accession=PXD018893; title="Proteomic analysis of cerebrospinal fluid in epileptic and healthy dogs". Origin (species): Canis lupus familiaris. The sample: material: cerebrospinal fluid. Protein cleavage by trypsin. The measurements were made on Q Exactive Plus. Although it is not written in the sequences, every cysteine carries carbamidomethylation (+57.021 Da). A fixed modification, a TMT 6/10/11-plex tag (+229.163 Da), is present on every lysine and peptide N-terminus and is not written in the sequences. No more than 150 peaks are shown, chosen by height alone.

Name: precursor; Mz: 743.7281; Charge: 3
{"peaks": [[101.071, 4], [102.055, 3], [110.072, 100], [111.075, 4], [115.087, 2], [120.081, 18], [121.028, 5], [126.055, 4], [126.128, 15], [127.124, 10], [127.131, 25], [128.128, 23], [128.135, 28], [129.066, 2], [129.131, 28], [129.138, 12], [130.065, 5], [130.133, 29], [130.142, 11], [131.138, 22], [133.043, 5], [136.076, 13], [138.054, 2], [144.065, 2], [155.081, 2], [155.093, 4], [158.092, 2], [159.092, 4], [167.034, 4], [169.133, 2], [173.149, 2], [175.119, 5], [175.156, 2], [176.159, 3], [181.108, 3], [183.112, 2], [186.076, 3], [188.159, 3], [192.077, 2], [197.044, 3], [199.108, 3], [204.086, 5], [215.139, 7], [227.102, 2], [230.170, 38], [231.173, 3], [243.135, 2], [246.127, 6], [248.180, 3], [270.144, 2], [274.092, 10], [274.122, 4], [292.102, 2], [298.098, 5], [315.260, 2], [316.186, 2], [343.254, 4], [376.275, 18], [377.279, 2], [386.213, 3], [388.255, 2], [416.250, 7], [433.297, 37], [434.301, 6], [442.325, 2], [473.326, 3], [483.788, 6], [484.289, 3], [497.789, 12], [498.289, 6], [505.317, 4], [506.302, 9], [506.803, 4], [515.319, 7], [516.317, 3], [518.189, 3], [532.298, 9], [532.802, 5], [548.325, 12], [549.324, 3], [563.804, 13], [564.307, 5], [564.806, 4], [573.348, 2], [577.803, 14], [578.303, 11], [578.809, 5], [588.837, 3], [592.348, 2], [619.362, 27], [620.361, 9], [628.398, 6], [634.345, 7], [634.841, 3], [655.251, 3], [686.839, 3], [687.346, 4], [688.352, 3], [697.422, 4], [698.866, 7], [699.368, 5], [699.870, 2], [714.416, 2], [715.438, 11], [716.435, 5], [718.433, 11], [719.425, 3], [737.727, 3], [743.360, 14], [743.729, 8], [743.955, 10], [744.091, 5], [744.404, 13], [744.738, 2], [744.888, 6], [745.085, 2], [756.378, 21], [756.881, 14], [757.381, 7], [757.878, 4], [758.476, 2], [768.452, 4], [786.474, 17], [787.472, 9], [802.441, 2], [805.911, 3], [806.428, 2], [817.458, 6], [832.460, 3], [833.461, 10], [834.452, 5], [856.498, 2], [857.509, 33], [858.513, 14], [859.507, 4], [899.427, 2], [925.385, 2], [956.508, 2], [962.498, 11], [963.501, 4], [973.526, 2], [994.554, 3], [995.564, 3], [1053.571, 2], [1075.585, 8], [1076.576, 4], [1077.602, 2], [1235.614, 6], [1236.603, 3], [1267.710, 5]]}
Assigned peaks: 102.055 imm E; 110.072 imm H; 111.075 imm H 13C; 126.128 reporter; 127.124 reporter; 127.131 reporter; 128.128 reporter; 128.135 reporter; 129.131 reporter; 129.138 reporter; 130.133 reporter; 130.142 reporter; 131.138 reporter; 133.043 imm C(cam); 159.092 imm W; 215.139 internal LE-CO; 230.170 cleaved tag; 231.173 cleaved tag 13C; 243.135 internal LE; 246.127 internal CL-CO; 274.122 internal CL; 298.098 internal HC; 376.275 y1; 377.279 y1 13C; 388.255 a1; 416.250 b1; 433.297 y2; 434.301 y2 13C; 497.789 b7 2+; 498.289 b7 2+ 13C; 515.319 b2; 518.189 internal CLED; 548.325 y3; 549.324 y3 13C; 577.803 b8 2+; 578.303 b8 2+ 13C; 578.809 b8 2+ 13C2; 619.362 y4; 620.361 y4 13C; 628.398 b3; 634.345 b9 2+; 634.841 b9 2+ 13C; 686.839 y10 2+; 687.346 y10 2+ 13C; 697.422 b4-H2O; 698.866 b10 2+; 699.368 b10 2+ 13C; 699.870 b10 2+ 13C2; 715.438 b4; 716.435 b4 13C; 718.433 y5; 737.727 p-H2O 3+; 743.729 p 3+; 756.378 b11 2+; 756.881 b11 2+ 13C; 757.381 b11 2+ 13C2; 757.878 b11 2+ 13C3; 758.476 a5; 768.452 b5-H2O; 786.474 b5; 787.472 b5 13C; 805.911 b12 2+; 833.461 y6; 857.509 b6; 858.513 b6 13C; 962.498 y7; 963.501 y7 13C; 1075.585 y8; 1235.614 y9
Potential peptides: {"WVLSAAHCLEDVADGK": "almost certain, 99%"}
Modifications: only the fixed ones; Molecular formula: C93[13C]8H159N23[15N]2O29S; Precursor mass error: -1.8 ppm; Explained intensity: 71%; Cleavages seen: 15 of 15; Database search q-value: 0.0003